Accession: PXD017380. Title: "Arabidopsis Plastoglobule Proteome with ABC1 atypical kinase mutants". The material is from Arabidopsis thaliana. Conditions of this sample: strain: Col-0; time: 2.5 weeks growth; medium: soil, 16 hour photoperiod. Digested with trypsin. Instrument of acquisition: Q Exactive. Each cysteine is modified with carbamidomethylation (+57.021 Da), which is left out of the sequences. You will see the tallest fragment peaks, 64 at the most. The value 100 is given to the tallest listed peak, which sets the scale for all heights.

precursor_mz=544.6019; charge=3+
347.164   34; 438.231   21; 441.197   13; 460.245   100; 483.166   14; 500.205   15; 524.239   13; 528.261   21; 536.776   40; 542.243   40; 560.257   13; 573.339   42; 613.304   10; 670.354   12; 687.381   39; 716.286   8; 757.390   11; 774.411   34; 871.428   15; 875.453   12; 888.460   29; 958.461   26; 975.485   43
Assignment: ESELTPSNSNILDGR
P(correct): 0.99
Mods: none | Chemical formula: C66H110N20O28 | Calculated monoisotopic mass: 1630.7798 Da | Precursor mass error: +2.5 ppm | Share of listed intensity explained: 85% | Bond coverage: 8 of 14 | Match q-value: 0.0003 | Observed mass: 1630.784 Da | Order not fixed by the main ion series: E1-T5, D13-R15
Identified fragments:
347.164 → y3 +DGR
460.245 → y4 +L
573.339 → y5 +I
687.381 → y6 +N
774.411 → y7 +S
888.460 → y8 +N
975.485 → y9 +S
536.776 → y10²⁺ +P
560.257 → b5
670.354 → y6-NH3
757.390 → y7-NH3
871.428 → y8-NH3
958.461 → y9-NH3
528.261 → y10-NH3²⁺
441.197 → b4-H2O
542.243 → b5-H2O